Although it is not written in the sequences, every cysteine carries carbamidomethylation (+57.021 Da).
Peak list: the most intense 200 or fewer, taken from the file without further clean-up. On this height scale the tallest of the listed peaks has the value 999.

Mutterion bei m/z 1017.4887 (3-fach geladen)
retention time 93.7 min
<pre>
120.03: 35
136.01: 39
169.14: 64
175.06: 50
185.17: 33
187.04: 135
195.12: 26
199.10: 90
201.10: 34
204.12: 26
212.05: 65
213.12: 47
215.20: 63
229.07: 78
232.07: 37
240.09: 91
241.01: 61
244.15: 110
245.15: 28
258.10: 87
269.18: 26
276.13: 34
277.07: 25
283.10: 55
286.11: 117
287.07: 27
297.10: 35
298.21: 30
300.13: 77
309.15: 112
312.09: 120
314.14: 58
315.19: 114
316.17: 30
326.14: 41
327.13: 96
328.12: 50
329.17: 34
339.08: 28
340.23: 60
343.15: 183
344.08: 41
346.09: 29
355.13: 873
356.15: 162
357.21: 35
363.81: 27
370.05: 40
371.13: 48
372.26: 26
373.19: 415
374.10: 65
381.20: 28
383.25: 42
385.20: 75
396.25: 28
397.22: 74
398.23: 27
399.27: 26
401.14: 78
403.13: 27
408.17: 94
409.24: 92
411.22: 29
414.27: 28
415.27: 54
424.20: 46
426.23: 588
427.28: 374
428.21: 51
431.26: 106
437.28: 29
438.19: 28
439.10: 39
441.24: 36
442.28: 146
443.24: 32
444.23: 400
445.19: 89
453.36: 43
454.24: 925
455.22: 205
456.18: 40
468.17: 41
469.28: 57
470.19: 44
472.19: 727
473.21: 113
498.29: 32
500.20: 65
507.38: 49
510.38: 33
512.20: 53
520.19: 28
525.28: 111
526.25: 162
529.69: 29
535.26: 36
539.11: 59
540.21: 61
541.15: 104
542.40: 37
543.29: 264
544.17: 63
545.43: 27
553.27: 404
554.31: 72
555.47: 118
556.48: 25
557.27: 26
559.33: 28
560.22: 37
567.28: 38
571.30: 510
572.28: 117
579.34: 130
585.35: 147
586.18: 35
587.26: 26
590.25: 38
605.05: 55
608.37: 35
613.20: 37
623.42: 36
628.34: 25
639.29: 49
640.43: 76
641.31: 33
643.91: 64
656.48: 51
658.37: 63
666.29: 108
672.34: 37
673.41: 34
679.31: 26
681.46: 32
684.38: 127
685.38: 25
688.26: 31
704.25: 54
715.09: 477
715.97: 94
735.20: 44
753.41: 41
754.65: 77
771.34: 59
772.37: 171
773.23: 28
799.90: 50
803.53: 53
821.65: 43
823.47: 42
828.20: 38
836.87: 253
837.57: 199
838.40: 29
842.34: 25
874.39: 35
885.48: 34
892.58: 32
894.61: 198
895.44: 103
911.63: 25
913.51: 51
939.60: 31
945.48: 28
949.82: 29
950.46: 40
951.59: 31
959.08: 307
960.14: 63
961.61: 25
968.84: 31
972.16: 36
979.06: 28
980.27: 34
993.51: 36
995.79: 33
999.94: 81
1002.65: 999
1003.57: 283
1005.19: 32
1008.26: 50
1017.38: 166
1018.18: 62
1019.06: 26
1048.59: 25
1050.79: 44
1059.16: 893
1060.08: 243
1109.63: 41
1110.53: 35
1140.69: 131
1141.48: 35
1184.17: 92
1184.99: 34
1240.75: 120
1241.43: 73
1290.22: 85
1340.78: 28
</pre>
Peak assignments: y1 at 175.06; y2 at 232.07; y4 at 431.26; y5 at 560.22; y10(2+) at 579.34; y13(2+) at 715.09; y15(2+) at 836.87; y16(2+) at 894.61; y17(2+) at 959.08; y18(2+) at 1002.65; y19(2+) at 1059.16; y21(2+) at 1184.17; y22(2+) at 1240.75; y23(2+) at 1290.22; b2 at 187.04; b3 at 258.10; b4 at 373.19; b5 at 472.19; b6 at 571.30; b7 at 684.38; b8 at 771.34; b3-H2O at 240.09; b4-H2O at 355.13; b5-H2O at 454.24; b6-H2O at 553.27; b7-H2O at 666.29; a5 at 444.23; y3-NH3 or b6(2+) at 286.11; y5-NH3 or a6 at 543.29; y7 or y14(2+) at 772.37; y20(2+) or y10-NH3 at 1140.69; Y immonium at 136.01; b4-H2O 13C at 356.15; b4 13C at 374.10; b5-H2O 13C at 455.22; b5 13C at 473.21; b6-H2O 13C at 554.31; b6 13C at 572.28; b7 13C at 685.38
Assignment: EGADVVISYLSEDEDAAETQRLVEQAGR (prob. 99%)
Mods: none; Formula: C127H204N36O51; Calculated mass: 3049.4476 Da; Matched intensity: 51%; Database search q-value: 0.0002; Precursor neutral mass: 3049.444 Da; Order not shown by the fragments: E1-G2, E14-D15, A16-E18, T19-V23, Q25-A26

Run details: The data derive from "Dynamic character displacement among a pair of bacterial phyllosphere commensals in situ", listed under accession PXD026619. The study covers Rhizobium sp. Leaf68 and Sphingomonas sp. Leaf257. The digesting enzyme was trypsin. Mass spectrometer: Orbitrap Fusion. Fragmentation method: HCD. Fragments were measured at unit resolution, so match them within 0.5 m/z.